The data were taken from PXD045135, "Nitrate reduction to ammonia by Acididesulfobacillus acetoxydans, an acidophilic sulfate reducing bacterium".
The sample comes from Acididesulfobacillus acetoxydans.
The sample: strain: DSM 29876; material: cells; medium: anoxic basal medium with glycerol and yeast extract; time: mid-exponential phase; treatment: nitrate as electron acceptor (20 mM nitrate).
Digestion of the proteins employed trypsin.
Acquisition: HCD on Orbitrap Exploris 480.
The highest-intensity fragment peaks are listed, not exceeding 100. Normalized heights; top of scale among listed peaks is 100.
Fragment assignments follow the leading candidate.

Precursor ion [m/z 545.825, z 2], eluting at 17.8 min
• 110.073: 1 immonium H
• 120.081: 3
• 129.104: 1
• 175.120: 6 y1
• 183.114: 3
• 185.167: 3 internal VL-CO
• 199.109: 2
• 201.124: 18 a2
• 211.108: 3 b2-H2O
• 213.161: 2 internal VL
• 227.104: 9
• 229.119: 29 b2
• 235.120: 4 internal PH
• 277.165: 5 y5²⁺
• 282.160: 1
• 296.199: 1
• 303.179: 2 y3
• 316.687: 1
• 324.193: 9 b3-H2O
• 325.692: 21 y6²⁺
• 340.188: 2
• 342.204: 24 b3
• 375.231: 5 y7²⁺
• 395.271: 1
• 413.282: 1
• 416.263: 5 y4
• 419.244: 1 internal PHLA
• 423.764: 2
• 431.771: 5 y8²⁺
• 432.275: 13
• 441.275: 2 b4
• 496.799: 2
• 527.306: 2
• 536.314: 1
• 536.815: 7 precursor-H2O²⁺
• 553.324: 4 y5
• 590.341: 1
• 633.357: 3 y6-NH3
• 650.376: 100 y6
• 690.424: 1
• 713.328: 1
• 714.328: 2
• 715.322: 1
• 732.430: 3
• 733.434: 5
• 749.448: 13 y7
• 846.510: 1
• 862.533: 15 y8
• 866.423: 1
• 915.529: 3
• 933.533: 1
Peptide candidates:
1. EVLVPHLAGR | 0.99
Chemical formula: C49H83N15O13 | Theoretical neutral mass: 1089.6295 Da | Explained intensity: 81% | Bond coverage: 7 of 9 | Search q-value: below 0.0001 | Protein match: Bifunctional protein GlmU (glmU, A0A8S0WVV4) | Organism: Acididesulfobacillus acetoxydans | Measured neutral mass: 1089.635 Da | Residues whose order the peaks leave open: E1-V2, A8-G9